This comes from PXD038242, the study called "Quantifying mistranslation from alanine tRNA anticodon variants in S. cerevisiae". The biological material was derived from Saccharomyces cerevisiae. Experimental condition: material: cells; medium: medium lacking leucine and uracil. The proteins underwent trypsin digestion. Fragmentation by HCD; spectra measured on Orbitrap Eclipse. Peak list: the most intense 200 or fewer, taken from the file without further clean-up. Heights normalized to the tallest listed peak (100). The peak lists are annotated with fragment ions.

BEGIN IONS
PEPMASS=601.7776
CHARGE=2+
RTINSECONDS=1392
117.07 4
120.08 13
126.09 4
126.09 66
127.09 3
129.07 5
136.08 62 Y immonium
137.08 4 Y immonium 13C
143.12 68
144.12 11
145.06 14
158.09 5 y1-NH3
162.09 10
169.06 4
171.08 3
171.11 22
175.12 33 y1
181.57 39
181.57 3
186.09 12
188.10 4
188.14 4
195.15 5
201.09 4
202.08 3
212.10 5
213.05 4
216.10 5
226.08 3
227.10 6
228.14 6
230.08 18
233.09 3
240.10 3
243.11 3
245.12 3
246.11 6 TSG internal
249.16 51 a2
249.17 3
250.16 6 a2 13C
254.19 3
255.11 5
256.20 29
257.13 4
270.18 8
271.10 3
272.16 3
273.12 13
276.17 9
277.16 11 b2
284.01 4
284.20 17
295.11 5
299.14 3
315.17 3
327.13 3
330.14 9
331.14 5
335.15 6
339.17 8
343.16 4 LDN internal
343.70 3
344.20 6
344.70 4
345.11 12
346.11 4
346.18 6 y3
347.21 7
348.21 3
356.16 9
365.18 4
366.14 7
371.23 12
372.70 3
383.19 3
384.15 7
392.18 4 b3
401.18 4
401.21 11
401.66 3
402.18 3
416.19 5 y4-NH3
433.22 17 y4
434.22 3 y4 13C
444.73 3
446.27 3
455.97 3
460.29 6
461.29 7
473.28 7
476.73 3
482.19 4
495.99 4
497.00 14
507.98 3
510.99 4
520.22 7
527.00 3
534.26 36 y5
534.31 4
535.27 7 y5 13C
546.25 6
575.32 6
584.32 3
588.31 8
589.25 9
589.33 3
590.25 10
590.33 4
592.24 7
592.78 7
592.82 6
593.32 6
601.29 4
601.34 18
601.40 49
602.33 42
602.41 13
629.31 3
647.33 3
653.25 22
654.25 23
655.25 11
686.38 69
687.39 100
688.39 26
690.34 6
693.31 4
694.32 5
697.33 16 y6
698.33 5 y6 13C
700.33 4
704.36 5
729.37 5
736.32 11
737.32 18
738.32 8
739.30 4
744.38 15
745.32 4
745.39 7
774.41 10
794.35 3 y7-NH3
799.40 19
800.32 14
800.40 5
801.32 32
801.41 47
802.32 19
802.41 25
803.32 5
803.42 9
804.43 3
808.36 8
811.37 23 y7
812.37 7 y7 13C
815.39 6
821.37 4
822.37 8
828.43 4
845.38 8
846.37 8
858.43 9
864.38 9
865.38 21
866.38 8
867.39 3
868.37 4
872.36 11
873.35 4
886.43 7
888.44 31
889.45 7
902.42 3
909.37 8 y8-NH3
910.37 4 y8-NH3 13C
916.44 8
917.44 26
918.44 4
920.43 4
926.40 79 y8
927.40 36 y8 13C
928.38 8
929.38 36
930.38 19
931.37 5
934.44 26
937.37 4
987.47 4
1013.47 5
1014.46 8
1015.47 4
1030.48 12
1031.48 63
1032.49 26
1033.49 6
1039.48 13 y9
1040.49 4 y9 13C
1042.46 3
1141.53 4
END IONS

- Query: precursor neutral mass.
  The value is 1201.541 Da, the product of (m/z − 1.00728) and 2.

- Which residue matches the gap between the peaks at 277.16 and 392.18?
  The difference is 115.02, which corresponds to aspartate (D), residue mass 115.03.

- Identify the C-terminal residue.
  Arginine, written R.

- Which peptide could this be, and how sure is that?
  YLDNYTSGNR (prob. 0.99)
Further peaks fit a co-eluting peptide: AVNDDPELATR (2+), giving 171.11 b2; 276.17 y2; 347.21 y3; 460.29 y4; 589.33 y5; 686.38 y6; 801.41 y7; 916.44 y8; 1030.48 y9